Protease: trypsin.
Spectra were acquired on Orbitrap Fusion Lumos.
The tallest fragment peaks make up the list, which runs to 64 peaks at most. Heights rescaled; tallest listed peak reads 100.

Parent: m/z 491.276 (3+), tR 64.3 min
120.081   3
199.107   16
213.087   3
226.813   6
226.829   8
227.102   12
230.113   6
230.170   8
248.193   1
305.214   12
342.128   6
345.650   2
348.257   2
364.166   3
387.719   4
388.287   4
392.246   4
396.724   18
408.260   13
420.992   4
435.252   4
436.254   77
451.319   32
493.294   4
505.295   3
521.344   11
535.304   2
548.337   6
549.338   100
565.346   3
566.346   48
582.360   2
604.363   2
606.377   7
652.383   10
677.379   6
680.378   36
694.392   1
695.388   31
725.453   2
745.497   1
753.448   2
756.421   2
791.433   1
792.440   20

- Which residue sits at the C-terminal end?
  K = lysine.

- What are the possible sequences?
  - (tmtpro)-MLMPEDK(tmtpro) [0.99]

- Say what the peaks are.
  199.107 = internal PE-CO; 227.102 = internal PE; 305.214 = intact tag; 342.128 = internal PED; 387.719 = y4-H2O 2+; 396.724 = y4 2+; 408.260 = a1; 436.254 = b1; 451.319 = y1; 521.344 = a2; 548.337 = y2-H2O; 549.338 = b2; 566.346 = y2; 652.383 = a3; 677.379 = y3-H2O; 680.378 = b3; 695.388 = y3; 792.440 = y4